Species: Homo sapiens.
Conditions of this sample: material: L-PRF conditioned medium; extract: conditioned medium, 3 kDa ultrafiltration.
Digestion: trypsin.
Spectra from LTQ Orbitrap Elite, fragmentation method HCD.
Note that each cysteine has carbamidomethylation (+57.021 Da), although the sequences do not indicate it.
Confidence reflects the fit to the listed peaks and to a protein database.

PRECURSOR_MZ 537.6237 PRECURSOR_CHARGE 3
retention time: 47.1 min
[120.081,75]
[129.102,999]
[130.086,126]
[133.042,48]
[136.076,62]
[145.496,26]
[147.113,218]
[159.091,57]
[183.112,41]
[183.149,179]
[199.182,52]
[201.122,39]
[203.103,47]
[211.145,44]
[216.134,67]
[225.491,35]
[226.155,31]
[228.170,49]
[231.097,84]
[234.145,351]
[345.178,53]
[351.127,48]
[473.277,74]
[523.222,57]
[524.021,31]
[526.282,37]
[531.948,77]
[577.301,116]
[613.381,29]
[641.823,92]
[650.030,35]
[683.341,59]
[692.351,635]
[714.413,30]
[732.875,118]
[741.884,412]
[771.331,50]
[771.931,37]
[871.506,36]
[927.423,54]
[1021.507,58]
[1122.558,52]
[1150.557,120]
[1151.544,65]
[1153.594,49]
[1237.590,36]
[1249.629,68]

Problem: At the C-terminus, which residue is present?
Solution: Lysine, i.e. K.

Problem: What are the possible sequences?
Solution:
#1 KVTELLRTFCESK	99%

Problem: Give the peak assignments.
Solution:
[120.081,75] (Imm-F)
[129.102,999] (y1-H2O+)
[130.086,126] (y1-NH3+)
[133.042,48] (Imm-C(cam))
[136.076,62] (?)
[145.496,26] (?)
[147.113,218] (y1+)
[159.091,57] (?)
[183.112,41] (internal VT-H2O)
[183.149,179] (?)
[199.182,52] (?)
[201.122,39] (internal VT)
[203.103,47] (internal TE-CO)
[211.145,44] (b2-NH3+)
[216.134,67] (y2-H2O+)
[225.491,35] (?)
[226.155,31] (?)
[228.170,49] (b2+)
[231.097,84] (internal TE)
[234.145,351] (y2+)
[345.178,53] (y3-H2O+)
[351.127,48] (?)
[473.277,74] (?)
[523.222,57] (y4+)
[524.021,31] (?)
[526.282,37] (?)
[531.948,77] (precursor-NH3+++)
[577.301,116] (y9++)
[613.381,29] (?)
[641.823,92] (y10++)
[650.030,35] (?)
[683.341,59] (y11-H2O++)
[692.351,635] (y11++)
[714.413,30] (?)
[732.875,118] (b12++)
[741.884,412] (y12++)
[771.331,50] (y6+)
[771.931,37] (?)
[871.506,36] (?)
[927.423,54] (y7+)
[1021.507,58] (?)
[1122.558,52] (?)
[1150.557,120] (?)
[1151.544,65] (?)
[1153.594,49] (y9+)
[1237.590,36] (?)
[1249.629,68] (?)